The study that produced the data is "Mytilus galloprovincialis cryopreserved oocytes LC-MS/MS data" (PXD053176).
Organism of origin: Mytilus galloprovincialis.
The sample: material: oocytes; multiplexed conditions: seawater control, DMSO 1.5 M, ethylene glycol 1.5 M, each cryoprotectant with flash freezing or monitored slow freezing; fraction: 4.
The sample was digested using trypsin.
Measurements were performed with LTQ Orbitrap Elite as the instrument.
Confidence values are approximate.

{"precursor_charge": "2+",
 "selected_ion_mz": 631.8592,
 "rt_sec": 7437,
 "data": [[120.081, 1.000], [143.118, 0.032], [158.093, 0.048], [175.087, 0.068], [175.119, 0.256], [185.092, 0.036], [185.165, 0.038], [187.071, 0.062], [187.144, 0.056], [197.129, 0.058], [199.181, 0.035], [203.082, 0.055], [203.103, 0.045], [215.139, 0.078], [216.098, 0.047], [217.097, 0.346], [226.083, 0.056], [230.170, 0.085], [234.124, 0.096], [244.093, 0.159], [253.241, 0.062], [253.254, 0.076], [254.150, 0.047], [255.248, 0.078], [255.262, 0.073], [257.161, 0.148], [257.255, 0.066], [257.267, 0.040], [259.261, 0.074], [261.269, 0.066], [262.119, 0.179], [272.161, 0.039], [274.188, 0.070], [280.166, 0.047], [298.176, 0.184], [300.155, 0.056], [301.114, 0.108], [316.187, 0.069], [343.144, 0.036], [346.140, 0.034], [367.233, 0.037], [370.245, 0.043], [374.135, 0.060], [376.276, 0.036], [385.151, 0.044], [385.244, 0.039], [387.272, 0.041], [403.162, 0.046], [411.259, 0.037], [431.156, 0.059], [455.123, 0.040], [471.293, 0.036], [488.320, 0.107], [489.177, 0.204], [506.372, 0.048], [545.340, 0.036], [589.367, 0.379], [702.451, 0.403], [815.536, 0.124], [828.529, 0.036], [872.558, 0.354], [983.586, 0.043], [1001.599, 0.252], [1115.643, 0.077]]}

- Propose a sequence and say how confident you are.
  FNEGLITTIVR
Confidence: 99%

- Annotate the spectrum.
  y(1) at 175.119, y(2) at 274.188, y(3) at 387.272, y(4) at 488.320, y(5) at 589.367, y(6) at 702.451, y(7) at 815.536, y(8) at 872.558, y(9) at 1001.599, y(10) at 1115.643, b(2) at 262.119, y(1)-NH3 at 158.093, y(2)-NH3 at 257.161, y(3)-NH3 at 370.245, y(4)-NH3 at 471.293, y(9)-H2O at 983.586, b(3)-NH3 at 374.135, b(4)-NH3 at 431.156, a(2) at 234.124, int(TT-H2O) at 185.092, int(EG) at 187.071, int(IT-CO) at 187.144, int(IT-H2O) at 197.129, int(TT) at 203.103, int(IT) at 215.139, int(NE-CO) at 216.098, int(NE-H2O) at 226.083, int(NE) at 244.093, int(ITT-H2O) at 298.176, int(EGL) at 300.155, int(NEG) at 301.114, int(ITT) at 316.187, int(GLIT) at 385.244, Imm-F at 120.081